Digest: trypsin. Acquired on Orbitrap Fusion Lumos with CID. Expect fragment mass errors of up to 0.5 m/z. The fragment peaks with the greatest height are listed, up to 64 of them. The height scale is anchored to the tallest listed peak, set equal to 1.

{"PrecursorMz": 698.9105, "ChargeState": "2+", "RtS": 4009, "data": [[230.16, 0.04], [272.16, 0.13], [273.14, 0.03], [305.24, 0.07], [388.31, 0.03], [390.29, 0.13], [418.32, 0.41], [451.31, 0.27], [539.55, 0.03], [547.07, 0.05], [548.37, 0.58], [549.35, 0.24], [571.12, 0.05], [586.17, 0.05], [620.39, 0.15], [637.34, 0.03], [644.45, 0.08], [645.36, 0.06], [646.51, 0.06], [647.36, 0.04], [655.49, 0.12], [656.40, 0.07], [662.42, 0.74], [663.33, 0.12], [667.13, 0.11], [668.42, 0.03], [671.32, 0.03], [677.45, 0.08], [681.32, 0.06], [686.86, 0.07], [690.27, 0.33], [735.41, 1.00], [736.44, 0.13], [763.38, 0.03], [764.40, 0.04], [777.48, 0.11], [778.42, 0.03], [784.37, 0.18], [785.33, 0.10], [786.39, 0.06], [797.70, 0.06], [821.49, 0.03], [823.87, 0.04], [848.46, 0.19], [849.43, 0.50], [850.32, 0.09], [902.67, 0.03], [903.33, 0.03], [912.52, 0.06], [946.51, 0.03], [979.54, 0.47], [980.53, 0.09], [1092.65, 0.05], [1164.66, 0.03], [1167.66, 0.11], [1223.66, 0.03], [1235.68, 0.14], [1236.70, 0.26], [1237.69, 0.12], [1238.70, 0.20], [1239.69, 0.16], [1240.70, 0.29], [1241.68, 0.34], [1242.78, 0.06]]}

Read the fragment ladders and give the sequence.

The precursor is at m/z 698.9105, its charge is 2+, and its neutral mass is 1395.806 Da.

Stepping through the y ions from the C-terminus, beginning from water plus a proton (19.018):
y1 451.31: +432.29 = K(+304.21)
y2 548.37: +97.06 = P
y3 662.42: +114.05 = N
y4 777.48: +115.06 = D
y5 848.46: +70.98 = A
y6 979.54: +131.08 = M
Interval from the last y ion to the full peptide (MH+): 417.27 = L/I with the terminal +304.21

From a start of one proton (1.007), the b ions read from the N-terminal end:
b1 418.32: +417.31 = L/I with the terminal +304.21
b2 549.35: +131.03 = M
b3 620.39: +71.04 = A
b4 735.41: +115.02 = D
b5 849.43: +114.02 = N
b6 946.51: +97.08 = P
From the end of the b ladder to the whole peptide (MH+, less water): 432.29 = K(+304.21)

Peptide matched to the spectrum: [TMTpro]-IMADNPK[TMTpro], computed mass 1395.804 Da. Telling L from I takes more than these masses.

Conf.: high
Fragment ions:
- y1, 451.31
- y2, 548.37
- y3, 662.42
- y4, 777.48
- y5, 848.46
- y6, 979.54
- b1, 418.32
- b2, 549.35
- b3, 620.39
- b4, 735.41
- b5, 849.43
- b6, 946.51
- y3-H2O, 644.45
- a1, 390.29
- a5, 821.49
- parent-H2O^2+, 690.27
- y3 isotope, 663.33
- b4 isotope, 736.44
- y4 isotope, 778.42
- b5 isotope, 850.32
- y6 isotope, 980.53